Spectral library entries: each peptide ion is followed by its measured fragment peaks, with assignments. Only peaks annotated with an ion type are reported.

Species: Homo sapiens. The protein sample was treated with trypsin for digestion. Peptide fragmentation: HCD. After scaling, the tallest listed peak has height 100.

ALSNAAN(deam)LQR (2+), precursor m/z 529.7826
[101.071,14] <immonium Q>
[157.133,100] <a_2>
[158.092,15] <y_1-NH3>
[175.119,98] <y_1>
[183.112,12] <int LS-H2O>
[185.128,38] <b_2>
[201.124,22] <int LS>
[202.082,17] <int SN>
[273.119,12] <int SNA>
[286.148,10] <y_2-NH3>
[303.177,16] <y_2>
[416.263,23] <y_3>
[602.325,39] <y_5>
[673.361,31] <y_6>
[787.411,24] <y_7>
[874.436,59] <y_8>
Certainty: very high, 99%

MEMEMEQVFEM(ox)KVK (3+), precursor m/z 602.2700
[120.082,35] <immonium F>
[129.103,26] <y_1-H2O>
[130.087,13] <y_1-NH3>
[147.114,19] <y_1>
[233.097,70] <a_2>
[240.099,15] <int EQ-H2O>
[243.081,20] <b_2-H2O>
[246.182,9] <y_2>
[258.109,11] <int EQ>
[261.092,100] <b_2>
[277.119,12] <int FE>
[392.133,9] <b_3>
[457.315,11] <y_4-CH4SO>
[521.178,9] <b_4>
[521.314,12] <y_4>
[650.355,12] <y_5>
[733.433,28] <y_6-CH4SO>
[764.360,11] <y_12-NH3 2+>
[797.427,39] <y_6>
[832.501,17] <y_7-CH4SO>
[896.498,13] <y_7>
[1089.597,9] <y_9-CH4SO>
Certainty: high, 90%

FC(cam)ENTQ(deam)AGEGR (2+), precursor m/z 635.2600
[102.055,6] <immonium E>
[120.080,100] <immonium F>
[133.042,11] <immonium C(cam)>
[158.091,6] <y_1-NH3>
[175.117,49] <y_1>
[232.138,16] <y_2>
[262.084,4] <int C(cam)E-CO>
[280.109,4] <a_2>
[290.076,4] <int C(cam)E>
[308.102,22] <b_2>
[418.202,6] <y_4>
[489.237,21] <y_5>
[618.285,19] <y_6>
[719.325,11] <y_7>
[833.367,18] <y_8>
[944.400,6] <y_9-H2O>
[945.382,6] <y_9-NH3>
[962.411,29] <y_9>
Certainty: very high, 99%